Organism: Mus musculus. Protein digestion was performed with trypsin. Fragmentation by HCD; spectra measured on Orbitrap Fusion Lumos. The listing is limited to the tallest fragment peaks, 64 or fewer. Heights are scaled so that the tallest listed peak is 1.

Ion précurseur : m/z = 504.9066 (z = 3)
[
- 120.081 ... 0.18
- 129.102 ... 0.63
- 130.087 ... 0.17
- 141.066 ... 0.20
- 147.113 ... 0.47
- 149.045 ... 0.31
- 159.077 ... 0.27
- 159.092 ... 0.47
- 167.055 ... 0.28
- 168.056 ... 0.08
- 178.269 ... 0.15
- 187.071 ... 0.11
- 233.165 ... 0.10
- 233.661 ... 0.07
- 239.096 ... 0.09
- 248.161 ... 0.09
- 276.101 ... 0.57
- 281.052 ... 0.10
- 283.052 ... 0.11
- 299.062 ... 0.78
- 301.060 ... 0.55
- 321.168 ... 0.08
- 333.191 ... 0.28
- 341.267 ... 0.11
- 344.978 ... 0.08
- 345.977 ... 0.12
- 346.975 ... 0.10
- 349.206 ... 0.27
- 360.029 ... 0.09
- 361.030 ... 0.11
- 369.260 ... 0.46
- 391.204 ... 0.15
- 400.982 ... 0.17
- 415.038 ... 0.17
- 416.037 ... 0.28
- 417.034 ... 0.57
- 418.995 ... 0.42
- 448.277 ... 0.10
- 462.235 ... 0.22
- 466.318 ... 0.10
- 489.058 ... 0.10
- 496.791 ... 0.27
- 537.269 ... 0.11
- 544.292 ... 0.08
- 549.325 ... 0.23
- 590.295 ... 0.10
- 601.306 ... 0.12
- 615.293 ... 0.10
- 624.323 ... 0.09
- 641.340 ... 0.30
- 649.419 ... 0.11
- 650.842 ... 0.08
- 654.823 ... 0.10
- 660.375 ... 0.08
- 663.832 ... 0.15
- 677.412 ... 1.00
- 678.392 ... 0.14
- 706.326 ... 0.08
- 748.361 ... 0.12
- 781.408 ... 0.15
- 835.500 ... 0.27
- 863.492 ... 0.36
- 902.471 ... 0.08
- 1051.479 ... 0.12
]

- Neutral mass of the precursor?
  Take the m/z, subtract 1.00728, multiply what remains by 3, and you get 1511.698 Da.

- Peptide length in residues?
  Residue count: 13.

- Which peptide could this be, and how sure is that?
  GEFKDEEETVTTK [firm, 99%]

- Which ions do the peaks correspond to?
  129.102 y(1)-H2O
147.113 y(1)
349.206 y(3)
159.077 a(2)
549.325 y(5)
462.235 b(4)
120.081 Imm-F
130.087 y(1)-NH3
663.832 y(11)^2
1051.479 y(9)
187.071 b(2)
448.277 y(4)
654.823 y(11)-H2O^2
590.295 y(10)^2
248.161 y(2)
Likely co-fragmented peptide: RVLPPNWK [z=2] - y(2) 333.191, b(3) 369.260, y(4) 544.292, y(5) 641.340, b(6) 677.412, b(7) 863.492